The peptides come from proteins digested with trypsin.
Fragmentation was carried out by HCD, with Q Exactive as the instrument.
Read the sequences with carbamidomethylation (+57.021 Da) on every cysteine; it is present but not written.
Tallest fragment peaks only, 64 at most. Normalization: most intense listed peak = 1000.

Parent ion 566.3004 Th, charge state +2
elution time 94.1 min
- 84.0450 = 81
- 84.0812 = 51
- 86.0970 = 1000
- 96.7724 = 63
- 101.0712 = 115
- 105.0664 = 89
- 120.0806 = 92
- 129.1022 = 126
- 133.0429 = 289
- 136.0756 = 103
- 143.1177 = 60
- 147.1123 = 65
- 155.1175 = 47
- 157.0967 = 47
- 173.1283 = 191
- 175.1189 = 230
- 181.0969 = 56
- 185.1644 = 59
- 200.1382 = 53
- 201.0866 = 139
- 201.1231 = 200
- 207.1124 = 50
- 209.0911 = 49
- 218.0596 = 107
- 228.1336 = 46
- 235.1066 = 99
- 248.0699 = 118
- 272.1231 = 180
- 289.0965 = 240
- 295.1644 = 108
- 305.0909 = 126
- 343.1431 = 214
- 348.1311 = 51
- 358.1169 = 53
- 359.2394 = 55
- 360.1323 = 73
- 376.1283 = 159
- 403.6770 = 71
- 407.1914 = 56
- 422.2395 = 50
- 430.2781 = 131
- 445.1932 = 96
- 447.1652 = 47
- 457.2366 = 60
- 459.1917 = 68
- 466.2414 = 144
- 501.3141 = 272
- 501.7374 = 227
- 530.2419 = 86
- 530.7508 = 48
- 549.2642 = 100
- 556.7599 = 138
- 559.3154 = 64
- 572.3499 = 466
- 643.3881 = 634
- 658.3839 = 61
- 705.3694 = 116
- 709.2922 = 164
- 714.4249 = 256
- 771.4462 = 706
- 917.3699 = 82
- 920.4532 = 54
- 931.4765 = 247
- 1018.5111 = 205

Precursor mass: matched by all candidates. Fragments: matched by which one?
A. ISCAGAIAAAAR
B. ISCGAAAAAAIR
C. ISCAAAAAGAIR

Answer: B

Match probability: 0.99
Peak assignments: 86.0970 [Imm-L/I], 771.4462 [y9+], 643.3881 [y7+], 572.3499 [y6+], 133.0429 [Imm-C(cam)], 501.3141 [y5+], 714.4249 [y8+], 931.4765 [y10+], 289.0965 [int. CGA], 175.1189 [y1+], 343.1431 [b3-H2O+], 1018.5111 [y11+], 201.1231 [b2+], 173.1283 [a2+], 376.1283 [int. SCGA], 466.2414 [y10++], 430.2781 [y4+], 305.0909 [int. SCG], 248.0699 [int. SC], 218.0596 [int. CG], 360.1323 [int. CGAA], 359.2394 [y3+]